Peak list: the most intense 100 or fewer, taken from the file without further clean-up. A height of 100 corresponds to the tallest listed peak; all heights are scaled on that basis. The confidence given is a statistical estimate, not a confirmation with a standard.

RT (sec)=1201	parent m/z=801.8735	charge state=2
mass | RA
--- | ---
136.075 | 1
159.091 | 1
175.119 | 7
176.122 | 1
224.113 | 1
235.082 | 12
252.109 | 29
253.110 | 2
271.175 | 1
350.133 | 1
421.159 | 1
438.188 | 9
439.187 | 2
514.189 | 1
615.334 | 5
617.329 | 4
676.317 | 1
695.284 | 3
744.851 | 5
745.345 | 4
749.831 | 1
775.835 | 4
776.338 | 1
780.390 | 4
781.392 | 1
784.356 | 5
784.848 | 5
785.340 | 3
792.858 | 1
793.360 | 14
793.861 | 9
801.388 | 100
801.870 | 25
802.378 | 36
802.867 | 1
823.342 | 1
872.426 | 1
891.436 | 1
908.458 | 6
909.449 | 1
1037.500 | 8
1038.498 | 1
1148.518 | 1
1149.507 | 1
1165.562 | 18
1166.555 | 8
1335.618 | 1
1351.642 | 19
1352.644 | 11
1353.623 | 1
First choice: NHWQEQYSNQIR [secure]
Monoisotopic mass: 1601.7335 Da; Explained intensity: 64%; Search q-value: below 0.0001; Species: Nezara viridula; Precursor neutral mass: 1601.732 Da; Order not shown by the fragments: S8-I11
Peak annotations: 802.378: parent^2 iso1 | 252.109: b2 | 801.870: parent^2 | 1351.642: y10 | 1165.562: y9 | 793.360: parent-NH3^2 | 235.082: b2-NH3 | 1352.644: y10 iso1 | 793.861: parent-NH3^2 iso1 | 438.188: b3 | 1037.500: y8 | 1166.555: y9 iso1 | 175.119: y1 | 908.458: y7 | 744.851: y11^2 | 617.329: y5 | 780.390: y6 | 695.284: b5 | 439.187: b3 iso1 | 253.110: b2 iso1 | 421.159: b3-NH3 | 224.113: a2 | 792.858: parent-H2O^2 | 1038.498: y8 iso1 | 1148.518: y9-NH3 | 159.091: immonium W | 676.317: y10^2 | 781.392: y6 iso1 | 891.436: y7-NH3 | 136.075: immonium Y | 271.175: y2-NH3 | 823.342: b6 | 176.122: y1 iso1

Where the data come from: Sampled organism(s): Nezara viridula. Salivary gland proteomes of two phytophagous stink bugs, the invasive brown marmorated stink bug and the native southern green stink bug, were characterised by LC-MS/MS to compare salivary protein functions relevant to plant-insect interactions. This part of the dataset holds the southern green stink bug sample. Recorded for this sample: material: salivary glands; sex and stage: mature female; extract: soluble protein extract, trypsin digest. Proteolysis was carried out with trypsin. MS used: Q Exactive Plus.